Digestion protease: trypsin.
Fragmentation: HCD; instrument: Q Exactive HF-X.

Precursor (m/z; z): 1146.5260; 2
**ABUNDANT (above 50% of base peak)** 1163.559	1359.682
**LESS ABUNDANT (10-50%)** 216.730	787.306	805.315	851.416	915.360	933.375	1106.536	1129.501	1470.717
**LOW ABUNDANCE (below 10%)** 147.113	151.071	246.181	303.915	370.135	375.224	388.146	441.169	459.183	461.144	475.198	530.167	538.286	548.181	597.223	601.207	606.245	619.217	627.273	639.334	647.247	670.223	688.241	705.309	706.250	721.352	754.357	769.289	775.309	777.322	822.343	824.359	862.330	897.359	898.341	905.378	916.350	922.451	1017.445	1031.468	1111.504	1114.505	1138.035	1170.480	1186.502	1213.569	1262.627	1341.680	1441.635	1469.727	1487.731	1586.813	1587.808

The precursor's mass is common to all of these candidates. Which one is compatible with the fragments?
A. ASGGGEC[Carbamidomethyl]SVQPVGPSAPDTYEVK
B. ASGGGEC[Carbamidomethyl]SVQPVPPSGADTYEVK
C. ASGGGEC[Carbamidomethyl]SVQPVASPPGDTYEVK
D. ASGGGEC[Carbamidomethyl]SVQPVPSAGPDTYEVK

A: ASGGGEC[Carbamidomethyl]SVQPVGPSAPDTYEVK. Count the b and y ions that match: 22 for A, 17 for B, 17 for C and 19 for D.

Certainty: 99%
Explained peaks: y1+ at 147.113, y2+ at 246.181, y3+ at 375.224, y4+ at 538.286, y5+ at 639.334, y6+ at 754.357, y7+ at 851.416, y8+ at 922.451, y10+ at 1106.536, y11+ at 1163.559, y12+ at 1262.627, y13+ at 1359.682, y14+ at 1487.731, y15+ at 1586.813, b6+ at 459.183, b7+ at 619.217, b8+ at 706.250, b9+ at 805.315, b10+ at 933.375, b12+ at 1129.501, b13+ at 1186.502, b16+ at 1441.635, y13-H2O+ at 1341.680, y14-H2O+ at 1469.727, y14-NH3+ at 1470.717, b6-H2O+ at 441.169, b7-H2O+ at 601.207, b8-H2O+ at 688.241, b9-H2O+ at 787.306, b10-H2O+ at 915.360, b10-NH3+ at 916.350, a9+ at 777.322, a10+ at 905.378, internal C[Carbamidomethyl]SVQ at 475.198, internal PDTYE at 606.245, internal PDTYEV at 705.309, y15+ iso1 at 1587.808